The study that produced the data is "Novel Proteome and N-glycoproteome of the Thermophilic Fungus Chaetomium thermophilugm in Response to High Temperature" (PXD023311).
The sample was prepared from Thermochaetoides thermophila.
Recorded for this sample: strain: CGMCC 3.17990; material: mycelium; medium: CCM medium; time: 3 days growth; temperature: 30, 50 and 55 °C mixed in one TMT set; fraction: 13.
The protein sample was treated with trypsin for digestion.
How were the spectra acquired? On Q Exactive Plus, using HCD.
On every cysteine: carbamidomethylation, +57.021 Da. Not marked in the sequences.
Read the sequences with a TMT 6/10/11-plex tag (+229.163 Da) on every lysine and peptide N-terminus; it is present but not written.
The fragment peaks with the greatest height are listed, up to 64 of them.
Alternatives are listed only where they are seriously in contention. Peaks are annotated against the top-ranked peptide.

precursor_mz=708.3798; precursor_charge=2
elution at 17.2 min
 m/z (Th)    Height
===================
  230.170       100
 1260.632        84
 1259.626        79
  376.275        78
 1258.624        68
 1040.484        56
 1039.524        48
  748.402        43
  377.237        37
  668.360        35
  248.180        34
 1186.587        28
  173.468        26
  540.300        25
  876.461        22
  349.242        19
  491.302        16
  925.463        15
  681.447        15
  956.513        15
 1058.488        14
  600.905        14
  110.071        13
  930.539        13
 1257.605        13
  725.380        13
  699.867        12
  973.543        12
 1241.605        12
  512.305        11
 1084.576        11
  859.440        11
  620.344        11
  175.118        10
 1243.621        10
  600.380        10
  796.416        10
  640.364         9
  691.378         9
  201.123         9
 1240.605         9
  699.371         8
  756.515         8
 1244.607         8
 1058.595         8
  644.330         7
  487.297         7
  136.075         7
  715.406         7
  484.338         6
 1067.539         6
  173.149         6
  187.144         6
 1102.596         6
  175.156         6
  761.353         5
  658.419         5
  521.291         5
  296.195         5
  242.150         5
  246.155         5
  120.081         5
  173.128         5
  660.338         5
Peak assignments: 376.275 = y(1) +K | 491.302 = y(2) +D | 620.344 = y(3) +E | 691.378 = y(4) +A | 748.402 = y(5) +G | 876.461 = y(6) +Q | 1039.524 = y(7) +Y | 377.237 = b(1) +F | 540.300 = b(2) +Y | 668.360 = b(3) +Q | 725.380 = b(4) +G | 796.416 = b(5) +A | 925.463 = b(6) +E | 1040.484 = b(7) +D | 859.440 = y(6)-NH3 | 349.242 = a(1) | 512.305 = a(2) | 640.364 = a(3) | 699.371 = precursor-H2O++ | 699.867 = precursor-NH3++ | 120.081 = immonium F | 136.075 = immonium Y | 230.170 = whole tag
Ranking:
1. FYQGAEDK (high, 99%)
PTMs: only the fixed ones | Elemental formula: C59[13C]8H100N12[15N]2O19 | Calculated monoisotopic mass: 1414.7498 Da | Error: -3.4 ppm | Bonds covered: 7 of 7 | Neutral mass: 1414.745 Da | Order not shown by the fragments: none